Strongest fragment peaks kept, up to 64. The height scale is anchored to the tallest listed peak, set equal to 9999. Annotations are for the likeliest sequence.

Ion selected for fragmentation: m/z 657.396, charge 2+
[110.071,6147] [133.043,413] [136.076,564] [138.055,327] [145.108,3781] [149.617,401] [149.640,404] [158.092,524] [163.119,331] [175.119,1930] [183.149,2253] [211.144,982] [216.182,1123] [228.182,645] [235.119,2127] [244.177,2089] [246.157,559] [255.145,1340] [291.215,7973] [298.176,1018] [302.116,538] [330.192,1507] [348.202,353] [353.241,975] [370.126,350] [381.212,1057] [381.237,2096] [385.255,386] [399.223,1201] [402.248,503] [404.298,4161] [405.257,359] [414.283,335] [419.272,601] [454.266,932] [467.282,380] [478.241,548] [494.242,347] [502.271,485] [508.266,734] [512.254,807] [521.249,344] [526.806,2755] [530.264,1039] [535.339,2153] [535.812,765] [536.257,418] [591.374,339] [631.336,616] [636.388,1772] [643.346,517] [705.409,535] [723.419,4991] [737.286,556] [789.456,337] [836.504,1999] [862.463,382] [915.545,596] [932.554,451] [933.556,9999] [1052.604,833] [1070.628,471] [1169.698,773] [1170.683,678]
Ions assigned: 933.56 y7, 291.22 y1, 110.07 imm(H), 723.42 y5, 404.30 y2, 145.11 tag ion, 526.81 y8-H2O^2, 183.15 internal-PI-CO, 535.34 y3, 235.12 internal-HP, 381.24 b2, 244.18 b1, 836.50 y6, 636.39 y4, 399.22 internal-PIST, 216.18 a1, 530.26 internal-PISTM, 298.18 internal-PIS, 211.14 internal-PI, 353.24 a2, 1052.60 y8-H2O, 535.81 y8^2, 915.55 y7-H2O, 705.41 y5-H2O, 643.35 internal-PISTMI, 467.28 y7^2, 348.20 internal-HPI, 591.37 b4
Candidate sequences:
- (+144.10)-VHPISTMIK(+144.10): firm
Mods: an iTRAQ 4-plex tag on the N-terminus and an iTRAQ 4-plex tag on K9; Elemental formula: C54[13C]6H104N14[15N]2O14S; Species: Mus musculus; Order not shown by the fragments: none

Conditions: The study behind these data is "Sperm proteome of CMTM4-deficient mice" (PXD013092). Sample source (organism): Mus musculus. Experimental condition: material: sperm; itraq mix: Cmtm4 knockout and wild type. Peptides were generated by digestion with trypsin. Instrument of acquisition: Q Exactive.